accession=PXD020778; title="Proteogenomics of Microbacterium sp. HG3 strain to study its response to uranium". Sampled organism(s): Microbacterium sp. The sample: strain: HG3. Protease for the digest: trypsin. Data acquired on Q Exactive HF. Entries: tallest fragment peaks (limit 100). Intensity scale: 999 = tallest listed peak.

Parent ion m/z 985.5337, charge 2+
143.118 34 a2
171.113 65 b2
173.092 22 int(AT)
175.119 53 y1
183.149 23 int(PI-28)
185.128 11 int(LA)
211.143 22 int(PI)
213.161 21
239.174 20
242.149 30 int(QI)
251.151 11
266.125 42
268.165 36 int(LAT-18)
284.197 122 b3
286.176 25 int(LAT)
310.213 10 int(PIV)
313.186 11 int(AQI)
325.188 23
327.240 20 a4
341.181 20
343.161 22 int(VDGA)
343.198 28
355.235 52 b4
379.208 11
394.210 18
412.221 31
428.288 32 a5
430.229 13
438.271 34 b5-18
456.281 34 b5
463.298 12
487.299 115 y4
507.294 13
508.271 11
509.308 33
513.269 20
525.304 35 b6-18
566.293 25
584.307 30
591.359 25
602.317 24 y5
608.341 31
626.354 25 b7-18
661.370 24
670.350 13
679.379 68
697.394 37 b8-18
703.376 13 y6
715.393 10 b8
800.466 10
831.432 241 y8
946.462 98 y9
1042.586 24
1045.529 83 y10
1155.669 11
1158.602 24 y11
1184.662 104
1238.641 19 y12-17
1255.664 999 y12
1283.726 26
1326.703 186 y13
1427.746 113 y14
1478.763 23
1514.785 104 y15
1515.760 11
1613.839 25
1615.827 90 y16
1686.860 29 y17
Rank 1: GILATSTAPIVDGATDAQIR
Estimated probability: 99%
Lower-ranked matches: none close
Mods: none
Molecular formula: C84H144N24O30
Mass error: +2.4 ppm
Matched intensity: 79%
Backbone bonds with an ion: 15 of 19
Residues whose order the peaks leave open: G1-I2, G13-A14, A17-I19
Probable co-eluting peptide: VLIHQPAMGEAGHGQASDIEIQAAEILR (3+, m/z 985.51): b2 213.161, b5 591.359, y7 800.466, y9 1042.586, y10 1155.669, y15 1613.839